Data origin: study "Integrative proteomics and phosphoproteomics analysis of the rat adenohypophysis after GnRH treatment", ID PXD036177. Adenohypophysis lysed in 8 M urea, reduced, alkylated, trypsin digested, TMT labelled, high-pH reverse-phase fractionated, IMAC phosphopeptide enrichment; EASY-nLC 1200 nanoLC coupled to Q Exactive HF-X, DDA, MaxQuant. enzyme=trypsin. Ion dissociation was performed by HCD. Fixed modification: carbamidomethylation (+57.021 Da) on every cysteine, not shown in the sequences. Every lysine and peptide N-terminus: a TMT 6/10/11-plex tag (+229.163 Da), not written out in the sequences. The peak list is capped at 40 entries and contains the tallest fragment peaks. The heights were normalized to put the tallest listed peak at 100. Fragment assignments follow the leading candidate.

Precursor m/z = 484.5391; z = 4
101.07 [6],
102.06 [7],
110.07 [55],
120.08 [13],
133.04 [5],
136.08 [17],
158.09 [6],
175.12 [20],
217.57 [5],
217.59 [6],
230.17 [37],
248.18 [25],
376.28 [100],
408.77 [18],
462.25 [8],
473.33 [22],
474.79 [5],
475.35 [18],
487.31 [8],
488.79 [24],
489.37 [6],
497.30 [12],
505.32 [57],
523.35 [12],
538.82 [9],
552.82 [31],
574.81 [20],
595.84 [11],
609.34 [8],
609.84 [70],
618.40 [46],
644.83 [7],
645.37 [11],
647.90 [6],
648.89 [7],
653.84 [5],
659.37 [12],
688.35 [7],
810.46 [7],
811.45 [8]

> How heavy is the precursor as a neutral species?
1934.127 Da, found by subtracting 1.00728 from the m/z and multiplying the difference by 4.

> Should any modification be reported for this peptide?
None to report.

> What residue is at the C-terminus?
Lysine, written K.

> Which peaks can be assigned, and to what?
- 101.07: immonium Q
- 102.06: immonium E
- 133.04: immonium C(cam)
- 230.17: whole tag
- 376.28: y1
- 408.77: b3++
- 487.31: y2-H2O
- 488.79: b4++
- 505.32: y2
- 552.82: b5++
- 609.84: b6++
- 618.40: y3
- 659.37: b7++

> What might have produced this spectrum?
KQTCQNVLEK (high)